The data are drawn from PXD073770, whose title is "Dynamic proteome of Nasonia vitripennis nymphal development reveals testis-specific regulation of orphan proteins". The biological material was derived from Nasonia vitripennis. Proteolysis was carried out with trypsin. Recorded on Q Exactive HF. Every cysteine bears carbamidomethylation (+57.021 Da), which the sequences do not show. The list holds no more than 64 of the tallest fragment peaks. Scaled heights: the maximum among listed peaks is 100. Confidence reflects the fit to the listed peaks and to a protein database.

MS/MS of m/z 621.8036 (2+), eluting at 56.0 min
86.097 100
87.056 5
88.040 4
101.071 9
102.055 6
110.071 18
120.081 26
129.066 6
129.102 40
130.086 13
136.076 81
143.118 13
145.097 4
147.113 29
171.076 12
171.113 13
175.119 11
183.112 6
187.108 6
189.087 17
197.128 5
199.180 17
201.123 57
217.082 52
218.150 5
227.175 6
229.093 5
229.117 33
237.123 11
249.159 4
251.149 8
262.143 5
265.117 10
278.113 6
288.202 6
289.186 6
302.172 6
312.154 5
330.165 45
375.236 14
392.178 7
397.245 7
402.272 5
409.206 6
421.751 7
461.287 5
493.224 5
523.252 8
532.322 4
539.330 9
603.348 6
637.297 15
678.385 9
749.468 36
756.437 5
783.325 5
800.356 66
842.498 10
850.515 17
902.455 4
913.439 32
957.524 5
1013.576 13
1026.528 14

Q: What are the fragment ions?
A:
mz,ion
86.097,imm L/I
87.056,imm N
88.040,imm D
120.081,imm F
129.102,y1-H2O
130.086,y1-NH3
136.076,imm Y
147.113,y1
189.087,a2
199.180,internal LI-CO
217.082,b2
227.175,internal LI
229.093,internal NN
262.143,y2
278.113,internal YN
302.172,a3
312.154,b3-H2O
330.165,b3
392.178,y3-NH3
409.206,y3
523.252,y4
637.297,y5
783.325,y6-NH3
800.356,y6
913.439,y7
1026.528,y8

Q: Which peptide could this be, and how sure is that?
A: TDLIYNNFDK
ID confidence: very high, 99%
Runners-up: none found
Likely also present: DLYTPLHIAAK (2+), giving y2 218.150, b2 229.117, y3 289.186, y4 402.272, y5 539.330, y7 749.468, y8 850.515, y9 1013.576